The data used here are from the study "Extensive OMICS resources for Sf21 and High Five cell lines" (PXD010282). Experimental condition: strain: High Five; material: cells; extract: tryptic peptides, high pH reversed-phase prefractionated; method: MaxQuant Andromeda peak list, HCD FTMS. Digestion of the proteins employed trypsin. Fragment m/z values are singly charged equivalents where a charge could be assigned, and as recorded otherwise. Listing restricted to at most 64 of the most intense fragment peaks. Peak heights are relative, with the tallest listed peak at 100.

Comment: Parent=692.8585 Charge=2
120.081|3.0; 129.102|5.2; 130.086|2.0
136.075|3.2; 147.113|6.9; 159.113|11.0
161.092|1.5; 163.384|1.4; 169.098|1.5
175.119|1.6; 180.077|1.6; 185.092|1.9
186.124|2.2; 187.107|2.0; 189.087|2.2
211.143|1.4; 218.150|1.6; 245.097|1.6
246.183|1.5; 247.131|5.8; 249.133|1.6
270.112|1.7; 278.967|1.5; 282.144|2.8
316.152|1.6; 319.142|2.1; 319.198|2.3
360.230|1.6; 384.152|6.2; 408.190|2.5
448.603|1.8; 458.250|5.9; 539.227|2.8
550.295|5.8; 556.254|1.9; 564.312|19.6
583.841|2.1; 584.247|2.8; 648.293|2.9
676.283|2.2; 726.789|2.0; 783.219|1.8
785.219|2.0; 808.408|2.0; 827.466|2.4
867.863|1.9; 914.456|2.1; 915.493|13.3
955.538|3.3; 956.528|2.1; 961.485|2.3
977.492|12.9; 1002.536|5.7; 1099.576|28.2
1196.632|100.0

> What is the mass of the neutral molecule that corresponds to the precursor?
1383.702 Da [(m/z − 1.00728) × 2].

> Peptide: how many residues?
13 residues in total.

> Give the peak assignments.
y1 147.113; y2 218.150; y3 319.198; y8 915.493; y8++ 458.250; y10 1099.576; y10++ 550.295; y11 1196.632; b2 189.087; y1-H2O 129.102; y1-NH3 130.086; a2 161.092; internal-SP 185.092; internal-SPP 282.144

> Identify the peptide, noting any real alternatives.
TSPPSPEWLATAK (99%)

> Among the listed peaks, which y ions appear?
y1, y2, y3, y8, y10 and y11.